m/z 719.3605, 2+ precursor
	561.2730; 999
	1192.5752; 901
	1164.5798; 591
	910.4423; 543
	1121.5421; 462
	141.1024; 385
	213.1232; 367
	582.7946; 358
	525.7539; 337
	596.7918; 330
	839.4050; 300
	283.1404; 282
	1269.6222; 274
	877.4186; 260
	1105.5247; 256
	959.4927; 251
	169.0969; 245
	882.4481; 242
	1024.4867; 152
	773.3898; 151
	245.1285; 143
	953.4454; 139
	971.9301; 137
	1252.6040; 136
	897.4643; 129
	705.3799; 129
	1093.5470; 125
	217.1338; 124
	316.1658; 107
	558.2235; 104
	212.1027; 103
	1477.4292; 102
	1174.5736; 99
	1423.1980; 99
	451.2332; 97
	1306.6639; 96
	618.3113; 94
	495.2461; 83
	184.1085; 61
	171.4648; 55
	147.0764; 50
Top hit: APFYTRSSPNALN (prob. 99%)
Mods: none | Formula: C64H96N18O20 | Calculated monoisotopic mass: 1436.7048 Da | Explained intensity: 68% | Bond coverage: 6 of 12 | Protein match: Endothelin-converting enzyme 1 (Ece1, Q4PZA2) | Location: 584-596 | Taxon: Mus musculus | Precursor neutral mass: 1436.706 Da
Assignments: 141.1024 = a2 | 169.0969 = b2 | 184.1085 = int. PN-28 | 212.1027 = int. PN | 217.1338 = int. PF-28 | 245.1285 = int. PF | 283.1404 = int. PNA | 316.1658 = b3 | 495.2461 = b9-18(2+) | 561.2730 = b10(2+) | 596.7918 = b11(2+) | 882.4481 = a8 | 910.4423 = b8 | 959.4927 = y9 | 1093.5470 = a10 | 1105.5247 = y10-17 | 1121.5421 = b10 | 1164.5798 = a11 | 1174.5736 = b11-18 | 1192.5752 = b11 | 1252.6040 = y11-17 | 1269.6222 = y11

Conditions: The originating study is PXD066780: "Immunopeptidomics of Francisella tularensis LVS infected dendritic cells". Digestion protocol: none (no protease). MS used: Q Exactive.